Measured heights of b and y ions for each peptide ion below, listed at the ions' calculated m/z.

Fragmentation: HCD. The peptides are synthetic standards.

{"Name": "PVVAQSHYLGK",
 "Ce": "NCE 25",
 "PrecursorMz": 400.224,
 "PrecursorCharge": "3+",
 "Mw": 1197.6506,
 "ions": [[147.113,98,"y1"],[159.113,9,"y3++"],[197.128,350,"b2"],[204.134,139,"y2"],[296.197,65,"b3"],[309.174,58,"y5++"],[317.218,65,"y3"],[352.690,28,"y6++"],[360.195,127,"b7++"],[367.234,30,"b4"],[416.719,97,"y7++"],[441.727,95,"b8++"],[452.238,483,"y8++"],[480.282,157,"y4"],[498.269,31,"b9++"],[501.772,999,"y9++"],[526.780,45,"b10++"],[551.306,360,"y10++"],[582.325,24,"b6"],[617.341,77,"y5"],[704.373,192,"y6"],[719.383,26,"b7"],[832.431,135,"y7"],[903.468,251,"y8"],[1002.537,17,"y9"]]}

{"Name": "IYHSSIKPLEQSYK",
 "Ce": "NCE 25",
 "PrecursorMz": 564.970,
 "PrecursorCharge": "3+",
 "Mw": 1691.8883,
 "ions": [[147.113,181,"y1"],[277.155,162,"b2"],[310.176,30,"y2"],[397.208,28,"y3"],[414.214,247,"b3"],[415.232,42,"b7++"],[432.727,600,"y7++"],[463.758,29,"b8++"],[496.774,59,"y8++"],[501.246,42,"b4"],[520.300,34,"b9++"],[525.267,37,"y4"],[584.822,28,"b10++"],[588.278,57,"b5"],[596.832,98,"y10++"],[640.348,626,"y11++"],[648.851,13,"b11++"],[654.309,85,"y5"],[692.367,49,"b12++"],[701.362,175,"b6"],[708.878,999,"y12++"],[767.393,52,"y6"],[773.899,41,"b13++"],[790.409,267,"y13++"],[829.457,79,"b7"],[864.446,323,"y7"],[992.541,19,"y8"],[1192.657,16,"y10"]]}

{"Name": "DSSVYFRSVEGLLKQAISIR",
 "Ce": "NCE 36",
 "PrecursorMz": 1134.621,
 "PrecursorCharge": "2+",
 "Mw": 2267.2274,
 "ions": [[175.119,244,"y1"],[288.203,45,"y2"],[290.098,58,"b3"],[375.235,86,"y3"],[389.167,76,"b4"],[552.230,43,"b5"],[559.356,68,"y5"],[687.415,56,"y6"],[785.475,63,"y14++"],[815.510,87,"y7"],[855.400,116,"b7"],[890.965,46,"b16++"],[928.594,63,"y8"],[990.075,32,"y17++"],[1033.591,47,"y18++"],[1041.500,31,"b9"],[1077.108,999,"y19++"],[1098.699,228,"y10"],[1170.543,106,"b10"],[1227.742,76,"y11"],[1340.648,68,"b12"],[1413.842,87,"y13"],[1453.732,39,"b13"]]}

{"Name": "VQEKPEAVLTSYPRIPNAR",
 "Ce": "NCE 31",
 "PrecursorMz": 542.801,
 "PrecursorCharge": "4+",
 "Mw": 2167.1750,
 "ions": [[175.119,45,"y1"],[228.134,149,"b2"],[356.187,12,"b6++"],[357.177,35,"b3"],[360.199,11,"y3"],[391.706,87,"b7++"],[392.216,39,"y10+++"],[412.248,122,"y7++"],[429.910,14,"y11+++"],[441.240,44,"b8++"],[457.252,40,"y4"],[485.272,38,"b4"],[493.780,80,"y8++"],[497.782,9,"b9++"],[537.296,440,"y9++"],[548.306,11,"b10++"],[561.977,139,"y15+++"],[570.336,9,"y5"],[571.317,14,"b15+++"],[587.820,999,"y10++"],[604.676,98,"y16+++"],[641.683,97,"b17+++"],[644.362,885,"y11++"],[647.690,75,"y17+++"],[690.376,148,"y18+++"],[693.896,167,"y12++"],[711.367,62,"b6"],[729.415,124,"y13++"],[782.404,201,"b7"],[793.936,59,"y14++"],[842.462,554,"y15++"],[881.473,143,"b8"],[906.510,23,"y16++"],[994.557,11,"b9"]]}

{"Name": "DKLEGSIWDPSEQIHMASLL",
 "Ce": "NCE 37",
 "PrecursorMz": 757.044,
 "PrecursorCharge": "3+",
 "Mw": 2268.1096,
 "ions": [[132.102,999,"y1"],[244.129,552,"b2"],[245.186,407,"y2"],[357.213,400,"b3"],[486.256,386,"b4"],[543.277,87,"b5"],[613.316,111,"y11++"],[630.309,349,"b6"],[671.354,165,"y6"],[743.393,457,"b7"],[868.418,154,"b15++"],[929.473,133,"b8"],[1044.500,751,"b9"],[1225.625,125,"y11"]]}

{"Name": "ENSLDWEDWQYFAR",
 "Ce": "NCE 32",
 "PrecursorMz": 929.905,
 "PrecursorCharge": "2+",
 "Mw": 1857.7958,
 "ions": [[175.119,279,"y1"],[244.093,243,"b2"],[246.156,221,"y2"],[331.125,261,"b3"],[393.224,406,"y3"],[556.288,434,"y4"],[684.346,365,"y5"],[870.426,999,"y6"],[985.453,758,"y7"],[1114.495,861,"y8"],[1300.575,879,"y9"],[1415.601,895,"y10"],[1528.686,171,"y11"],[1615.718,57,"y12"]]}